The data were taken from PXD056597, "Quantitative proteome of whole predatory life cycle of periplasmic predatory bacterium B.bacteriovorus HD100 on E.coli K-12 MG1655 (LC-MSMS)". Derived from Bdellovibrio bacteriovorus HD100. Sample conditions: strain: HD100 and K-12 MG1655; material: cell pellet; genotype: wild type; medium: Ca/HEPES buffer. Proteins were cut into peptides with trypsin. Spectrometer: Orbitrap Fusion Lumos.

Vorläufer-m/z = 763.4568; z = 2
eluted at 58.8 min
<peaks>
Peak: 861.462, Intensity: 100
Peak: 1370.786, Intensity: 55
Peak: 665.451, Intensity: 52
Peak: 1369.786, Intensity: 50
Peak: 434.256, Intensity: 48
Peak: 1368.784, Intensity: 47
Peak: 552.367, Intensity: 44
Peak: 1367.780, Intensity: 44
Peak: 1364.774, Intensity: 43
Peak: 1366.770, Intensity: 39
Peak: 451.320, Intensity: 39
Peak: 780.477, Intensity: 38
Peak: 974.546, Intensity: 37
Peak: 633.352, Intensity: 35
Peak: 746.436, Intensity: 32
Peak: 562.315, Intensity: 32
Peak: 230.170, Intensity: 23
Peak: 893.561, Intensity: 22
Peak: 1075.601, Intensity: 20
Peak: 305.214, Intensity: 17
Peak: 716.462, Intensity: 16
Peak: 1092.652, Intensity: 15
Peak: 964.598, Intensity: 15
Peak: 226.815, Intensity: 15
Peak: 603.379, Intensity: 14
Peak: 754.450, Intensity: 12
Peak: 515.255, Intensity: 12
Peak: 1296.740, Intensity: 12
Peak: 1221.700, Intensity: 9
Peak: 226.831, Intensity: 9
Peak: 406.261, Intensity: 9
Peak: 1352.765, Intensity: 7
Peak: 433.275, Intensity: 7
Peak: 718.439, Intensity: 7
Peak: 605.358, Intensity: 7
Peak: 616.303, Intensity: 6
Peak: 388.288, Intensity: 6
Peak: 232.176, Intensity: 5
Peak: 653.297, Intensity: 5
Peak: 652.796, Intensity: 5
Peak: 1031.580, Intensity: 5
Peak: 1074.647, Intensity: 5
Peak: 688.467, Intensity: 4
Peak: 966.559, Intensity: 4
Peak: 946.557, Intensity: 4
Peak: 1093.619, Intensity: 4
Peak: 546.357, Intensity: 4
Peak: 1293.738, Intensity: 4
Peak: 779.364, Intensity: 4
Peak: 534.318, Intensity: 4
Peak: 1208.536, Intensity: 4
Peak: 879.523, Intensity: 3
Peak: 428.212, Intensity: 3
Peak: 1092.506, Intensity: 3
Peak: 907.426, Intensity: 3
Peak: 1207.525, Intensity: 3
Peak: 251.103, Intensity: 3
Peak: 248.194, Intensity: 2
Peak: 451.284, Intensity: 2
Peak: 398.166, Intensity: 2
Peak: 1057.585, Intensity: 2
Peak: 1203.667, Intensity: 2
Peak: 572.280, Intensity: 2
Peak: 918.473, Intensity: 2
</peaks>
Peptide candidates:
* [TMTpro]-EQALDITK[TMTpro] (confidence 50%)
* [TMTpro]-EQALDLTK[TMTpro] (confidence 50%)
I/L variants: identical fragment masses.
Observed mass: 1524.899 Da
Fragment annotation for the first candidate: {"451.320": "y1 +K[TMTpro]", "552.367": "y2 +T", "665.451": "y3 +I", "780.477": "y4 +D", "893.561": "y5 +L", "964.598": "y6 +A", "1092.652": "y7 +Q", "434.256": "b1 +[TMTpro]-E", "562.315": "b2 +Q", "633.352": "b3 +A", "746.436": "b4 +L", "861.462": "b5 +D", "974.546": "b6 +I", "1075.601": "b7 +T", "1074.647": "y7-H2O", "1057.585": "b7-H2O", "406.261": "a1", "534.318": "a2", "605.358": "a3", "718.439": "a4", "946.557": "a6", "754.450": "p-H2O(2+)", "428.212": "internal QALD", "305.214": "intact tag"}